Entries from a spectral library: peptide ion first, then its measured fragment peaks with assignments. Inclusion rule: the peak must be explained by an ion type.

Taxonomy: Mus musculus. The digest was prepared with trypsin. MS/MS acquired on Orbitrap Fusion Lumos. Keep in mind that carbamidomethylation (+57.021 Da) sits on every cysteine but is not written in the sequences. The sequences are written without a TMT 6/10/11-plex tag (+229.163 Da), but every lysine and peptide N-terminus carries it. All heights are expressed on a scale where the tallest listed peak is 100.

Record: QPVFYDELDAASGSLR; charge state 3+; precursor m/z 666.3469
    358.229: 100.0 b1
    554.351: 91.3 b3
    701.419: 89.4 b4
    136.076: 72.8 Y immonium
    776.391: 70.1 y8
    661.364: 66.0 y7
    590.326: 52.7 y6
    979.509: 51.7 b6
    120.081: 44.6 F immonium
    230.170: 44.4 cleaved tag
    519.289: 38.8 y5
    175.119: 35.4 y1
    526.356: 32.2 a3
    1108.551: 31.2 b7
    245.077: 23.1 int. DE
    279.098: 22.6 int. YD
    432.257: 21.0 y4
    330.234: 20.0 a1
    864.483: 18.5 b5
    889.474: 17.4 y9
    673.424: 16.8 a4
    455.282: 16.7 b2
    426.166: 12.6 int. FYD
    197.129: 11.3 int. PV
    271.177: 11.0 y2-NH3
    159.077: 8.2 int. AS
    217.082: 8.2 int. DE-CO
    201.124: 7.9 int. SL
    758.379: 7.8 y8-H2O
    232.093: 7.5 int. SGS
    229.119: 7.3 int. LD
    1133.544: 6.9 y11
    759.370: 6.8 y8-NH3
    158.093: 6.7 y1-NH3
    169.134: 6.6 int. PV-CO
    836.488: 6.5 a5
    288.204: 6.5 y2
    1018.515: 6.4 y10
    358.210: 6.4 y3-NH3
    408.141: 6.2 int. YDE
    1080.556: 6.2 a7
    187.072: 5.3 int. DA
Confidence: very strong, 99%

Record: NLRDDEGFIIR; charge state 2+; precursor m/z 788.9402
    230.171: 100.0 cleaved tag
    175.119: 45.5 y1
    120.081: 17.0 F immonium
    780.426: 12.0 p-NH3^2+
    734.422: 11.7 y6
    344.214: 10.7 b1
    1148.592: 10.1 a8
    843.452: 10.1 b5
    271.177: 8.8 y2-NH3
    588.797: 7.7 b8^2+
    605.378: 7.4 y5
    1012.489: 7.0 b7-NH3
    826.427: 6.7 b5-NH3
    645.342: 6.7 b9^2+
    158.093: 6.5 y1-NH3
    849.448: 6.2 y7
    422.230: 5.7 b5^2+
    1176.585: 5.6 b8
    288.204: 5.6 y2
    711.399: 4.7 b4-NH3
    457.298: 4.7 b2
Confidence: very strong, 99%